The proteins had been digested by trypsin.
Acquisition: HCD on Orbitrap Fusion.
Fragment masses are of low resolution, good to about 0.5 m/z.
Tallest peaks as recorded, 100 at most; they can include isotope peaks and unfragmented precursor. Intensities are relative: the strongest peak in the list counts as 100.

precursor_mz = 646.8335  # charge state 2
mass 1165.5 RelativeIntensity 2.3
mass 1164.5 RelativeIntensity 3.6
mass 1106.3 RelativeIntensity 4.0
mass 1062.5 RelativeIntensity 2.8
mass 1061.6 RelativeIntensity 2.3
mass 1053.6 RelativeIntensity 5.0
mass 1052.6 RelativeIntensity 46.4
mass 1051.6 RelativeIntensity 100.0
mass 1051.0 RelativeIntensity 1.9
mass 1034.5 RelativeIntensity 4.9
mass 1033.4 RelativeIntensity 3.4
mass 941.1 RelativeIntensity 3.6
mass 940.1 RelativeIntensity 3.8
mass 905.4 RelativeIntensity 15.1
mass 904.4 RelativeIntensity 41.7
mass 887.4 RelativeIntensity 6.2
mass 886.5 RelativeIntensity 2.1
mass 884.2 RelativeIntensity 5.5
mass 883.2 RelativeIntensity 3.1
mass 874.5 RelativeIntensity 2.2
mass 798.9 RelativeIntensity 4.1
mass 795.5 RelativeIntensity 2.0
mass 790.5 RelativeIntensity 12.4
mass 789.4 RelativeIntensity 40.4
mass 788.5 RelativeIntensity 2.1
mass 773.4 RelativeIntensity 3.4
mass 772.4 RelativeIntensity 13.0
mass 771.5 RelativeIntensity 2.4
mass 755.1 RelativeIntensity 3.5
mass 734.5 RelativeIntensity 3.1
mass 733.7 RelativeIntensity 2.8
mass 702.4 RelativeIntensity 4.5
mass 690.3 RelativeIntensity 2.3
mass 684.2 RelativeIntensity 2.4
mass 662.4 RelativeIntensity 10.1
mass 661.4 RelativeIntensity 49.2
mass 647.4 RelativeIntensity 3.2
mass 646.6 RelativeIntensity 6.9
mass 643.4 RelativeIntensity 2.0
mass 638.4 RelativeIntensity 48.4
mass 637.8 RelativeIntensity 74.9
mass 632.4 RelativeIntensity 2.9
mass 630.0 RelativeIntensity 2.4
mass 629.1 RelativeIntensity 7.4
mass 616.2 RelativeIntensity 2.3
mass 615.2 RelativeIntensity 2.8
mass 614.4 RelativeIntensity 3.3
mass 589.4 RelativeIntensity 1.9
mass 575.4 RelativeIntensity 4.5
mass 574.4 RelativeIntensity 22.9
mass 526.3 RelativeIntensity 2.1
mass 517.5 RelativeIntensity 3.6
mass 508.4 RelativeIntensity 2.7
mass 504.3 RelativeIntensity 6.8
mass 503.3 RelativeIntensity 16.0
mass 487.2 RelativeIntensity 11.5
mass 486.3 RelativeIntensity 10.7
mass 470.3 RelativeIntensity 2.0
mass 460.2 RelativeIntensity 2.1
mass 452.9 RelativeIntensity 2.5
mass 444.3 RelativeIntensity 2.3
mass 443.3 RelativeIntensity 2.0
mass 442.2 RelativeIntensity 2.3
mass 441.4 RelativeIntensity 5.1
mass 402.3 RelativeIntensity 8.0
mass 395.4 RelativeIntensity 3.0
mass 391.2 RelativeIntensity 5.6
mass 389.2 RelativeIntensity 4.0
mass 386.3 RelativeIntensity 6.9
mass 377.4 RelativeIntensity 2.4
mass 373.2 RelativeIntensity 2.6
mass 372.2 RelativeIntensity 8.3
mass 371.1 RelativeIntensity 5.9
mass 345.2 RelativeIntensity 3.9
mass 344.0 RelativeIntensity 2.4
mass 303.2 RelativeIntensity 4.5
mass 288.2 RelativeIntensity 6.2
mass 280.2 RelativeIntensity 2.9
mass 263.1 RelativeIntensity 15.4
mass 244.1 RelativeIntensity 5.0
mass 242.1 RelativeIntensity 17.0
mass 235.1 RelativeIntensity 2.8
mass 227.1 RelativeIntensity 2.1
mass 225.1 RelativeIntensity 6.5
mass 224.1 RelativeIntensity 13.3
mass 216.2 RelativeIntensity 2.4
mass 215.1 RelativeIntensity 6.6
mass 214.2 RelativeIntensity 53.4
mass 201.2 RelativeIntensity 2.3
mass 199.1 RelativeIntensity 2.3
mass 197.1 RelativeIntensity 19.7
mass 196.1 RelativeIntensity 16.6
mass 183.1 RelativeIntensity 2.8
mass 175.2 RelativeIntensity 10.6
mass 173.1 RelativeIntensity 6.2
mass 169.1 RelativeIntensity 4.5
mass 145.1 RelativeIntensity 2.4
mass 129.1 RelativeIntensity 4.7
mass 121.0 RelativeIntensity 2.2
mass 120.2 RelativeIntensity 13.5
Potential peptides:
- QIFDQSATNLR | very strong, 99%
Chemical formula: C55H89N17O19
Monoisotopic mass: 1291.6521 Da
Mass error: +0.3 ppm
Intensity explained: 65%
Bonds covered: 9 of 10
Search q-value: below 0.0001
Stretches of unproven order: Q1-I2
What each peak is: 120.2 = F immonium, 175.2 = y1+, 214.2 = a2+, 224.1 = b2-H2O+, 242.1 = b2+, 288.2 = y2+, 371.1 = b3-H2O+, 372.2 = b3-NH3+, 373.2 = b3-NH3+ M+1, 389.2 = b3+, 402.3 = y3+, 486.3 = b4-H2O+ or y4-NH3+, 487.2 = b4-NH3+, 503.3 = y4+, 574.4 = y5+, 575.4 = y5+ M+1, 614.4 = b5-H2O+, 632.4 = b5+, 637.8 = precursor-H2O++, 643.4 = y6-H2O+, 661.4 = y6+, 662.4 = y6+ M+1, 771.5 = y7-H2O+, 772.4 = b7-H2O+ or y7-NH3+, 789.4 = y7+, 874.5 = b8-NH3+, 886.5 = y8-H2O+, 887.4 = y8-NH3+, 904.4 = y8+, 905.4 = y8+ M+1, 1051.6 = y9+, 1052.6 = y9+ M+1